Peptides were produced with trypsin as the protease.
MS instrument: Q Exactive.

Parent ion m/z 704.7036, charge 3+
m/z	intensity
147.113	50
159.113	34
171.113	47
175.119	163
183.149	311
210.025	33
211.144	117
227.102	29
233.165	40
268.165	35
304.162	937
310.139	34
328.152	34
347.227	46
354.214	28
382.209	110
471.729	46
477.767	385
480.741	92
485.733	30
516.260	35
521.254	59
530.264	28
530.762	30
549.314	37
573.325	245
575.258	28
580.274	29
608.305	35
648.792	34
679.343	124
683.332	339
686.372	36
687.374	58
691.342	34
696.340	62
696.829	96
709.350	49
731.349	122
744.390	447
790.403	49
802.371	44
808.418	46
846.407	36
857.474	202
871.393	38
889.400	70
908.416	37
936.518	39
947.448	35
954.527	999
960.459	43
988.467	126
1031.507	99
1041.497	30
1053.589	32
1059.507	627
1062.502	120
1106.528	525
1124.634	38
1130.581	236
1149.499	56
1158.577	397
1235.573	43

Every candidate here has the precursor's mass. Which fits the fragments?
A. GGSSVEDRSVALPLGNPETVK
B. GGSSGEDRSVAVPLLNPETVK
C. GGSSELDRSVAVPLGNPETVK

GGSSELDRSVAVPLGNPETVK, choice C.

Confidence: high
Matched peaks:
y1	147.11
VA internal	171.11
PL-CO internal	183.15
PL internal	211.14
PE internal	227.10
AVP internal	268.17
PET-H2O internal	310.14
PET internal	328.15
y3	347.23
PLGN internal	382.21
y9++	477.77
b10-H2O++	485.73
b11-H2O++	521.25
y5	573.33
PLGNPE internal	608.31
y6	687.37
y7	744.39
b8	802.37
y8	857.47
b9-H2O	871.39
b9	889.40
y9-H2O	936.52
y9	954.53
b10	988.47
a11	1031.51
b11-H2O	1041.50
y10	1053.59
b11	1059.51
y11	1124.63
a12	1130.58
b12	1158.58